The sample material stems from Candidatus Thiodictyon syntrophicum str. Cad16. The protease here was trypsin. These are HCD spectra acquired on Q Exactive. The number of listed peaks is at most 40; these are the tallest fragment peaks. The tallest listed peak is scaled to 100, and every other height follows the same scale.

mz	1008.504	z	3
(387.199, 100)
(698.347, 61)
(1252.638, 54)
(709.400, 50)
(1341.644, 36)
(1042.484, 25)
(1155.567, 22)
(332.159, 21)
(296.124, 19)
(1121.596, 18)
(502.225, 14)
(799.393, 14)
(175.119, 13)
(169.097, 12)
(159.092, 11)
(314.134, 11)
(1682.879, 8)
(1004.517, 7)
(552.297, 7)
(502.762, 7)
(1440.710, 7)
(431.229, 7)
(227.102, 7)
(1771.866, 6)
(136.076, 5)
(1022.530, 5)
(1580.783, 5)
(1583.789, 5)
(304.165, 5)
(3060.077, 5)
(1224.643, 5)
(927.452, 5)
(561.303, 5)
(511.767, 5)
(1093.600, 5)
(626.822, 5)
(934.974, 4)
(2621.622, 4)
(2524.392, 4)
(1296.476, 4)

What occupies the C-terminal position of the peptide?
Residue: arginine (R).

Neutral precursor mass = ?
Neutral mass: 3022.490 Da; formula: (m/z − 1.00728) × 3.

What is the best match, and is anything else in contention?
* RPQDLVPESVMPAYVWLDQTPVDPDR (99%)

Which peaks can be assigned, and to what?
175.119 (y1); 387.199 (y3); 502.225 (y4); 698.347 (y6); 799.393 (y7); 927.452 (y8); 1042.484 (y9); 1155.567 (y10); 1341.644 (y11); 1440.710 (y12); 1771.866 (y15); 709.400 (b6); 1022.530 (b9); 511.767 (b9^2+); 1121.596 (b10); 561.303 (b10^2+); 1252.638 (b11); 626.822 (b11^2+); 1583.789 (b14); 934.974 (b16^2+); 1004.517 (b9-H2O); 502.762 (b9-H2O^2+); 552.297 (b10-H2O^2+); 1093.600 (a10); 1224.643 (a11); 169.097 (int PA); 227.102 (int PE); 296.124 (int PES-H2O); 314.134 (int PES); 332.159 (int PAY); 431.229 (int PAYV); 136.076 (immonium Y); 159.092 (immonium W)

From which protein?
Cytochrome-c oxidase, cbb3-type subunit II (THSYN_08765, A0A2K8U630), residues 166 to 191.